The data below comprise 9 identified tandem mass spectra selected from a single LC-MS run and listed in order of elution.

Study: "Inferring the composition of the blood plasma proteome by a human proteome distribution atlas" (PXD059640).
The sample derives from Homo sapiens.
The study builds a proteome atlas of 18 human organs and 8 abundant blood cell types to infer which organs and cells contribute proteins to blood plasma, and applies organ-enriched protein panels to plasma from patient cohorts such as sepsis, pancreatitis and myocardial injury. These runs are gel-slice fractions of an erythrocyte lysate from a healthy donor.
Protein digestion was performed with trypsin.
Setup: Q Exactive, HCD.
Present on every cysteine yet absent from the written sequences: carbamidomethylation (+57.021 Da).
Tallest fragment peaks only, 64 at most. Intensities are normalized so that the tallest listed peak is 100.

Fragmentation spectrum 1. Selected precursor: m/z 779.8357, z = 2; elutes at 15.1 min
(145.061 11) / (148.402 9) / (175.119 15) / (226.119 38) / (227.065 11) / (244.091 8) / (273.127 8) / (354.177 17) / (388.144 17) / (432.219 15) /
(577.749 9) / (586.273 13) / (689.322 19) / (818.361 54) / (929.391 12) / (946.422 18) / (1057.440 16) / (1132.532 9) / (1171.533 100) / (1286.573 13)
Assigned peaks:
145.061  b2
175.119  y1
226.119  PQ internal
244.091  QD internal
354.177  PQQ internal
388.144  b4
432.219  y3
586.273  y9²⁺
689.322  y5
818.361  y6
929.391  y7-NH3
946.422  y7
1171.533  y9
1286.573  y10
Shortlist: {"SGQDPQQEQEQER": 0.90}
Formula: C60H95N21O28
Theoretical neutral mass: 1557.6655 Da
Bonds covered: 8 of 12
Protein match: Tether containing UBX domain for GLUT4 (ASPSCR1, Q9BZE9)
Neutral mass: 1557.657 Da

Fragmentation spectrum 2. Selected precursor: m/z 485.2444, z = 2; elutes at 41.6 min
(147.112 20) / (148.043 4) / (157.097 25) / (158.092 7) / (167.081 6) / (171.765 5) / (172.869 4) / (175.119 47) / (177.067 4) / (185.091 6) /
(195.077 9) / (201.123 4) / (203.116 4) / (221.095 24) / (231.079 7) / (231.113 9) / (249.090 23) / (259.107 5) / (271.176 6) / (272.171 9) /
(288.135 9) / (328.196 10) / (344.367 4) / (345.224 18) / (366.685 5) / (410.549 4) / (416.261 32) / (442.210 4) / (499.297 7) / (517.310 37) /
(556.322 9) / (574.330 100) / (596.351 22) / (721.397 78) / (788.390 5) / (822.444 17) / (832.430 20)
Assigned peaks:
158.092  y1-NH3
175.119  y1
185.091  b2-CH4SO
221.095  a2
231.079  b2-H2O
249.090  b2
271.176  y2-NH3
328.196  y3-NH3
345.224  y3
416.261  y4
499.297  y5-H2O
517.310  y5
556.322  y6-H2O
574.330  y6
721.397  y7
822.444  y8
Shortlist: {"M(+15.99)TFGTAGLR": 0.99}
Formula: C41H68N12O13S
Theoretical neutral mass: 968.4750 Da
Bonds covered: 7 of 8
Protein match: Glucose 1,6-bisphosphate synthase (PGM2L1, Q6PCE3)
Neutral mass: 968.474 Da

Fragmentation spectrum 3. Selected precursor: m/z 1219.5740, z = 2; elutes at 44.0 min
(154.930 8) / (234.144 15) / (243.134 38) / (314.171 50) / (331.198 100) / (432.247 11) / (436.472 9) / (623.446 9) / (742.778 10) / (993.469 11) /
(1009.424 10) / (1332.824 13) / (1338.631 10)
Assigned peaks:
234.144  y2
243.134  b2
314.171  b3
331.198  y3
432.247  y4
993.469  y11
Shortlist: {"LEAIEDDSVKETDSSSASAATPSK": 0.90}
Formula: C99H164N26O45
Theoretical neutral mass: 2437.1344 Da
Bonds covered: 6 of 23
Protein match: Ubiquitin carboxyl-terminal hydrolase 14 (USP14, P54578)
Neutral mass: 2437.133 Da

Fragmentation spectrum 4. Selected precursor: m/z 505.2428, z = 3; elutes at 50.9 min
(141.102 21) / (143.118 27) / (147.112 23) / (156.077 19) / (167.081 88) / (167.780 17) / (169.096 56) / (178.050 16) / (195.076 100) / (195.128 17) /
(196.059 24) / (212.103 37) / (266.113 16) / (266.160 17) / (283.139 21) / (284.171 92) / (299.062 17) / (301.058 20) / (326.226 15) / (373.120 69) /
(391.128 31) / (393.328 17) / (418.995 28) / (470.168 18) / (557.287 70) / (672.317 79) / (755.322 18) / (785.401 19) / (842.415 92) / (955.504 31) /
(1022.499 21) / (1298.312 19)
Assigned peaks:
141.102  PA-CO internal
147.112  y1
169.096  PA internal
212.103  NP internal
266.160  y2-H2O
283.139  NPA internal
284.171  y2
373.120  b3-H2O
391.128  b3
470.168  b4-H2O
557.287  y4
672.317  y5
785.401  y6
842.415  b8
955.504  y8
Shortlist: {"EM(+15.99)NPALGIDCLHK": 0.99}
Formula: C63H104N18O21S2
Theoretical neutral mass: 1512.7065 Da
Bonds covered: 7 of 12
Protein match: T-complex protein 1 subunit epsilon (CCT5, P48643)
Neutral mass: 1512.707 Da

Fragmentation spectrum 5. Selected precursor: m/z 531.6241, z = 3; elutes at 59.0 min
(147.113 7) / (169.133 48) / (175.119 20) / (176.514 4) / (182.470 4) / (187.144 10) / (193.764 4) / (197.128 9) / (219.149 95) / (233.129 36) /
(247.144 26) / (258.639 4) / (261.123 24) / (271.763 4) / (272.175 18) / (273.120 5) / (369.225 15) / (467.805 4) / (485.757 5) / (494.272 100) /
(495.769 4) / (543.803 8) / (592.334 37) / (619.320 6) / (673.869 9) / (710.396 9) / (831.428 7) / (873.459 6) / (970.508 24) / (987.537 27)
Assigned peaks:
169.133  PV-CO internal
175.119  y1
197.128  PV internal
219.149  a2
233.129  YP-CO internal
247.144  b2
261.123  YP internal
272.175  y2
369.225  y3
485.757  y8-NH3²⁺
494.272  y8²⁺
543.803  y9²⁺
592.334  y10²⁺
619.320  PYTTR internal
673.869  y11²⁺
710.396  y6-NH3
873.459  y7-NH3
970.508  y8-NH3
987.537  y8
Shortlist: {"FVYPVPYTTRPPR": 0.99}
Formula: C77H113N19O18
Theoretical neutral mass: 1591.8511 Da
Bonds covered: 7 of 12
Protein match: 55 kDa erythrocyte membrane protein (MPP1, Q00013)
Neutral mass: 1591.850 Da

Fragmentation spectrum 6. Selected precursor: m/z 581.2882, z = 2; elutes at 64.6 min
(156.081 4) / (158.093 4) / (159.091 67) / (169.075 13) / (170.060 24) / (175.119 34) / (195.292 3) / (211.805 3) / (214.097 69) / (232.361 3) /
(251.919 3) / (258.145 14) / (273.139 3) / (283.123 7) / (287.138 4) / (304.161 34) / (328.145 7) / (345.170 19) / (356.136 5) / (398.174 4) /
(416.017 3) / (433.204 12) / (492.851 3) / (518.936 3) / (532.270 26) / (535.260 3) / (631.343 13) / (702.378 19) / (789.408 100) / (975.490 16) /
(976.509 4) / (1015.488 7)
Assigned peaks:
158.093  y1-NH3
159.091  W immonium
175.119  y1
258.145  SAV internal
287.138  y2-NH3
304.161  y2
345.170  a2
433.204  y3
532.270  y4
631.343  y5
702.378  y6
789.408  y7
975.490  y8
Shortlist: {"WWSAVVEER": 0.99}
Formula: C54H76N14O15
Theoretical neutral mass: 1160.5615 Da
Bonds covered: 8 of 8
Protein match: Protein 4.2 (EPB42, P16452)
Neutral mass: 1160.562 Da

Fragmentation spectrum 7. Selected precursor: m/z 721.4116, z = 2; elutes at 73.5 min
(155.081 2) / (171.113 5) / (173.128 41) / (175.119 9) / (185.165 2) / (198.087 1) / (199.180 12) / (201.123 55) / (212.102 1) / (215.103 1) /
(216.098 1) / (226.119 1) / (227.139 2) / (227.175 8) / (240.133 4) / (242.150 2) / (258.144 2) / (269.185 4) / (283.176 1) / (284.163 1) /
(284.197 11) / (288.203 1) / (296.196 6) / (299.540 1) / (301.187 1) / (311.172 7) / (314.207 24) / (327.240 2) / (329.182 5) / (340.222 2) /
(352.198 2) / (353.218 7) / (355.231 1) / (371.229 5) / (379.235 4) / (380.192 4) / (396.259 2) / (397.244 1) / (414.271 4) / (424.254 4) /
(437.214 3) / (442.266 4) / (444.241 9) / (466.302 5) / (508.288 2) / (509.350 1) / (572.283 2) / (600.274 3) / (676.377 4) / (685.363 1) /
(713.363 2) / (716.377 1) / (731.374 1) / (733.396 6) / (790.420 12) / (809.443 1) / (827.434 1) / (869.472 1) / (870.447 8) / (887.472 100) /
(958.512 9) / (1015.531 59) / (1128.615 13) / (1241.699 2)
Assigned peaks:
155.081  PG internal
171.113  IG internal
173.128  a2
175.119  y1
199.180  IL-CO internal
201.123  b2
212.102  PGG internal
226.119  GAP internal
227.175  IL internal
242.150  IGA internal
284.197  LIG internal
288.203  y2
296.196  b3-H2O
314.207  b3
380.192  PGGPA internal
437.214  PGGPAG internal
444.241  y9²⁺
466.302  b5-H2O
508.288  y4
676.377  y6
716.377  y7-NH3
733.396  y7
790.420  y8
870.447  y9-NH3
887.472  y9
958.512  y10
1015.531  y11
1128.615  y12
1241.699  y13
Shortlist: {"SILIGAPGGPAGYLR": 0.99}
Formula: C66H108N18O18
Theoretical neutral mass: 1440.8089 Da
Bonds covered: 11 of 14
Protein match: Pyruvate kinase PKLR (PKLR, P30613)
Neutral mass: 1440.809 Da

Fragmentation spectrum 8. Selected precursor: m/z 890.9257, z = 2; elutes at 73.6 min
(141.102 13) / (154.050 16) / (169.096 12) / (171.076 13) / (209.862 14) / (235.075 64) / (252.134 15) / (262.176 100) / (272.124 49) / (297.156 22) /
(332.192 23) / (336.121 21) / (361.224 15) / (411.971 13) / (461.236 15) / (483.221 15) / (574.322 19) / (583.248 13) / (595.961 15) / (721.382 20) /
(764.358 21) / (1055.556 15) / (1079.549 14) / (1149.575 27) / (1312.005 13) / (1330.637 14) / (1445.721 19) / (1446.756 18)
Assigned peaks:
171.076  b2-CH4SO
235.075  b2
272.124  b3-CH4SO
297.156  PAQ internal
332.192  y3
336.121  b3
461.236  y4
483.221  PAQAD internal
574.322  y5
721.382  y6
1149.575  y10
1445.721  y13
Shortlist: {"SM(+15.99)TPAQADLEFLENAK": 0.90}
Formula: C76H121N19O28S
Theoretical neutral mass: 1779.8349 Da
Bonds covered: 7 of 15
Protein match: Protein 4.1 (EPB41, P11171)
Neutral mass: 1779.837 Da

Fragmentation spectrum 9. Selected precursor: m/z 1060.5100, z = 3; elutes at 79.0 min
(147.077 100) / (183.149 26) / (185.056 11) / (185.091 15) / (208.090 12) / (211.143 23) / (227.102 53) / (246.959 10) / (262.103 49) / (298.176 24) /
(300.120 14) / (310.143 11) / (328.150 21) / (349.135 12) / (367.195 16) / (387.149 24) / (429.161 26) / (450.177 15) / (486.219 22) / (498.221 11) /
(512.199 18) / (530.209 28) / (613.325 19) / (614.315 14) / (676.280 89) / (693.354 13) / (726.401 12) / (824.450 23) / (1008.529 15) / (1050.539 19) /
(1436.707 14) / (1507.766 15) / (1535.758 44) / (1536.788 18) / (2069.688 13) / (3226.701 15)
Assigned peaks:
147.077  y1
183.149  PL-CO internal
185.091  b2
211.143  PL internal
227.102  PE internal
262.103  y2
298.176  LPS internal
300.120  PSD internal
328.150  PET internal
349.135  y3
387.149  b4
429.161  PDTD internal
450.177  y4
486.219  b5
498.221  PSPDT internal
530.209  PETSD internal
614.315  b6
676.280  y6
693.354  b7-H2O
824.450  b8
1008.529  b10
1436.707  b14
1507.766  a15
1535.758  b15
Shortlist: {"SPSDVKPLPSPDTDVPLSSVEIENPETSDQ": 0.90}
Formula: C135H215N33O55
Theoretical neutral mass: 3178.5041 Da
Bonds covered: 13 of 29
Protein match: Glycophorin-A (GYPA, P02724)
Neutral mass: 3178.508 Da